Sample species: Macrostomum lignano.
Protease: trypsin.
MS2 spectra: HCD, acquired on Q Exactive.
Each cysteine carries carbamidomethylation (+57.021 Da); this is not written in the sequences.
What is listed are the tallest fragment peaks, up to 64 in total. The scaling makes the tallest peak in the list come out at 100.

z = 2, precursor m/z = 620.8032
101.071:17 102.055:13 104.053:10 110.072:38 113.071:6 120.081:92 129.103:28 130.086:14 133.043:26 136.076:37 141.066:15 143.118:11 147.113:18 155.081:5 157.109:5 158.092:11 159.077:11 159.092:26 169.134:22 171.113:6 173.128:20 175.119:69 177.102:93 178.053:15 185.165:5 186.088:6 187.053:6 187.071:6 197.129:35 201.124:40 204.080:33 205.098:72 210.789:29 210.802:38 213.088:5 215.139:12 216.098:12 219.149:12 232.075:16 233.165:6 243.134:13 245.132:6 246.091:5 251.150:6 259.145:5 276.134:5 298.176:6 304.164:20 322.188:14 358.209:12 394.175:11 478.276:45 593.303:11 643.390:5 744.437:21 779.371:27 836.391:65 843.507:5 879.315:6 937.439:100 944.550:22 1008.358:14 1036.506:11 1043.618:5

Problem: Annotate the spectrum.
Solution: y9 937.439; a2 177.102; imm F 120.081; b2 205.098; y1 175.119; y8 836.391; y4 478.276; VT internal 201.124; y7 779.371; b3 304.164; VT-CO internal 173.128; TG-H2O internal 141.066; imm E 102.055; TGG internal 216.098; y5 593.303; y1-NH3 158.092; TG internal 159.077; y10 1036.506; GE internal 187.071; y1-H2O 157.109

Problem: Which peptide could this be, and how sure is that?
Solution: GFVTGGEDGFVR
Match confidence: 99%
Alternatives: none

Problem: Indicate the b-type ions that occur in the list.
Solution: b2 and b3.

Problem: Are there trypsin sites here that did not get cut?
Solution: No missed cleavages.